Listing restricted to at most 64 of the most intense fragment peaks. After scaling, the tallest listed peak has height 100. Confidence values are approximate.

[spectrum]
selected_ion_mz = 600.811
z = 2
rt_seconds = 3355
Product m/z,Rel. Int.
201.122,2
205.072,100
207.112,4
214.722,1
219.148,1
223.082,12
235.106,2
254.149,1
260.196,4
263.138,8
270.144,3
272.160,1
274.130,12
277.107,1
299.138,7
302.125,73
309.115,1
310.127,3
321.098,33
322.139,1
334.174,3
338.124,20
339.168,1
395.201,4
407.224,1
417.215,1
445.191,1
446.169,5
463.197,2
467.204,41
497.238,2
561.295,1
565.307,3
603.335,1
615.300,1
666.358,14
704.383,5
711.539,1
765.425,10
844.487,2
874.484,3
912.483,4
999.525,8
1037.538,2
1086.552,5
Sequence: YYK(ac)TIDDLK (prob. 90%)
PTMs: acetylation on K3
Bonds covered: 5 of 8
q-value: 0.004
Source protein: Keratin, type I cytoskeletal 10 (KRT10, P13645)
Protein's organism: Homo sapiens
Residues the ladder does not order: I5-D7, L8-K9
Fragment matches: 260.196: y2 +LK; 603.335: y5 +IDD; 704.383: y6 +T; 874.484: y7 +K(ac); 1037.538: y8 +Y; 497.238: b3 +YYK(ac); 299.138: a2

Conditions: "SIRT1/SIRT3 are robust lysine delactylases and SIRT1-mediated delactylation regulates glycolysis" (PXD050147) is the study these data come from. The biological source of the sample is Homo sapiens. Sample details: strain: HepG2; material: cells; health: hepatoblastoma; genotype: wild type; extract: lysine acetylation peptide enrichment (pan anti-Kac). Proteolytic enzyme: trypsin. These are HCD spectra acquired on Q Exactive HF.